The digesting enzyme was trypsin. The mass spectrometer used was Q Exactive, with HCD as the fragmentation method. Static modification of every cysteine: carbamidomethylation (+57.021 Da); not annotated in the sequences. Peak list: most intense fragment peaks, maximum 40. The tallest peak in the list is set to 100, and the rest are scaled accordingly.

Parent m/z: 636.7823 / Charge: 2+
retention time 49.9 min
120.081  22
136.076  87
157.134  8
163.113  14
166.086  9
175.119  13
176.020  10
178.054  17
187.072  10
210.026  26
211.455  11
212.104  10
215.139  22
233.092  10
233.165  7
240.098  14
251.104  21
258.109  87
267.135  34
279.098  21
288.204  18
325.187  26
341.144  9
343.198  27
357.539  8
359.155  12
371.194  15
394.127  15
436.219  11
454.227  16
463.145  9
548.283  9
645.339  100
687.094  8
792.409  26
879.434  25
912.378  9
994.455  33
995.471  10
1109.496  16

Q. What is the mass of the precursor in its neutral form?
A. The value is 1271.550 Da, the product of (m/z − 1.00728) and 2.

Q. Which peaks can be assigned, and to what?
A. 120.081 [imm F] | 136.076 [imm Y] | 175.119 [y1] | 251.104 [a2] | 279.098 [b2] | 288.204 [y2] | 394.127 [b3] | 463.145 [b4-H2O] | 548.283 [y4] | 645.339 [y5] | 792.409 [y6] | 879.434 [y7] | 1109.496 [y9]

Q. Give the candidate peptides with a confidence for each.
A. YDDSFPMEIR
Certainty: 99%
Alternatives: none in contention

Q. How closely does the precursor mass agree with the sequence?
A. The error is +0.6 ppm relative to the theoretical m/z of 636.7819.

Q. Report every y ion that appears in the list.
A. y1, y2, y4, y5, y6, y7 and y9.